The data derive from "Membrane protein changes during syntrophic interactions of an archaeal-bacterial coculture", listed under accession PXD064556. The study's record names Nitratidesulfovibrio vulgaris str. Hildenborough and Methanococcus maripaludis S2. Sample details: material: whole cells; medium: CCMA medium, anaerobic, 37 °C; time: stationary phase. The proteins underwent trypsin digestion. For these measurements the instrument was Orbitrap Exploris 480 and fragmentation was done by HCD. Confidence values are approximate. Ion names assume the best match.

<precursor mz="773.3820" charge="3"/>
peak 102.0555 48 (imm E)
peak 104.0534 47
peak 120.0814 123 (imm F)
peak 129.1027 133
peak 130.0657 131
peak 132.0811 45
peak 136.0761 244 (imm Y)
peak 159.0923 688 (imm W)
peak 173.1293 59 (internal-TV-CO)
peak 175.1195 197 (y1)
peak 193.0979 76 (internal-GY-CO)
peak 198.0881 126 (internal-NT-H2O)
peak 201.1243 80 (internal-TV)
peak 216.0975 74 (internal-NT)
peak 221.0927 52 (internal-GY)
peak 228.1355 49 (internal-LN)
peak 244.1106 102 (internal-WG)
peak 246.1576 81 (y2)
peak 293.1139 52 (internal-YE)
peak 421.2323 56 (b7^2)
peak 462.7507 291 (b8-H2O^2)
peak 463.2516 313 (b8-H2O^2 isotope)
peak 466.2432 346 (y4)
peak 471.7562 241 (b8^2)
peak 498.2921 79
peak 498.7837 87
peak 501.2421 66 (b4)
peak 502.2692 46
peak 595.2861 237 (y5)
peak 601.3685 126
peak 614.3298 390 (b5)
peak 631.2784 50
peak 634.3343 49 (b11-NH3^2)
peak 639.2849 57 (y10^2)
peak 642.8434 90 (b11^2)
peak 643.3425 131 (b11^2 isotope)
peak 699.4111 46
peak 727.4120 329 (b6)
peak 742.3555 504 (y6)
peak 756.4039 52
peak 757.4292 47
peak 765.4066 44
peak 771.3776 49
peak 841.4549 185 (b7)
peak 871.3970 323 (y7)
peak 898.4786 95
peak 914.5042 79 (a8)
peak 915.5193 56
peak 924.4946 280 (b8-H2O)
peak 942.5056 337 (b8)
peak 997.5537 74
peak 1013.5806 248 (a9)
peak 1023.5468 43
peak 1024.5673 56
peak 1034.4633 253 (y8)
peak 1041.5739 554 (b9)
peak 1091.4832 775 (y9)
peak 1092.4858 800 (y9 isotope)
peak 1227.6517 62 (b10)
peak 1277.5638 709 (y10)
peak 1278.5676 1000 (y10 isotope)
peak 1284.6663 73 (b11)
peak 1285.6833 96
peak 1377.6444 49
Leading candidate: TRDQLLNTVWGYEFEGYAR
Probability correct: 99%
PTMs: none
Formula: C105H152N28O32
Calculated monoisotopic mass: 2317.1127 Da
Error: +4.9 ppm
Intensity explained: 88%
Bond coverage: 14 of 18
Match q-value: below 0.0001
Organism: Nitratidesulfovibrio vulgaris